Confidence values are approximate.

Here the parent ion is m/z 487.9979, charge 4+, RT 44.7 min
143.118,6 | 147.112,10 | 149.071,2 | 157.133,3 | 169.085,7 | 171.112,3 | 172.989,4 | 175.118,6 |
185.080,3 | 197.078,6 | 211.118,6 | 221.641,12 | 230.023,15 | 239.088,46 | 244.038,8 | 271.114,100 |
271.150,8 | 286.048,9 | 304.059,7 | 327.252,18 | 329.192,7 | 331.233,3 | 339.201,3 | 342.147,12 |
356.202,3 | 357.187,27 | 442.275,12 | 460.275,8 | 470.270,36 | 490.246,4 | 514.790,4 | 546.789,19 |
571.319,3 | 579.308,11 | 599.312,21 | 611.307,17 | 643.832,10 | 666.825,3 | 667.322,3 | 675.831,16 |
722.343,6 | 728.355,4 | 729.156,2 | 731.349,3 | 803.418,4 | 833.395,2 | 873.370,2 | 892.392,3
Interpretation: ARQ[Deamidated]LEEELRTM[Oxidation]DQ[Deamidated]ALK
Assignment confidence: 0.95
Chemical formula: C80H137N23O31S | Precursor mass error: +2.7 ppm | Explained intensity: 44% | Backbone bonds with an ion: 10 of 15 | Observed mass: 1947.962 Da | Residues whose order the peaks leave open: A1-Q3, R9-T10, M11-D12, A14-L15
Ions assigned: 147.11: y1 | 211.12: b2-17 | 329.19: a3 | 331.23: y3 | 357.19: b3 | 442.28: a4 | 460.28: y4 | 470.27: b4 | 490.25: y8^2+ | 514.79: y9-64^2+ | 546.79: y9^2+ | 571.32: a5 | 579.31: y10-64^2+ | 599.31: b5 | 611.31: y10^2+ | 643.83: y11-64^2+ | 666.83: y11-18^2+ | 667.32: y11-17^2+ | 675.83: y11^2+ | 722.34: y6 | 728.36: b6 | 731.35: y12-18^2+

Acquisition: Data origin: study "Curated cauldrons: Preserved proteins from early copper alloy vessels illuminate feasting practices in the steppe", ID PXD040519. Sample species: Ovis aries. Conditions of this sample: material: food residue from copper-alloy cauldron; setting: archaeological burial context. Digestion of the proteins employed trypsin. For these measurements the instrument was Q Exactive.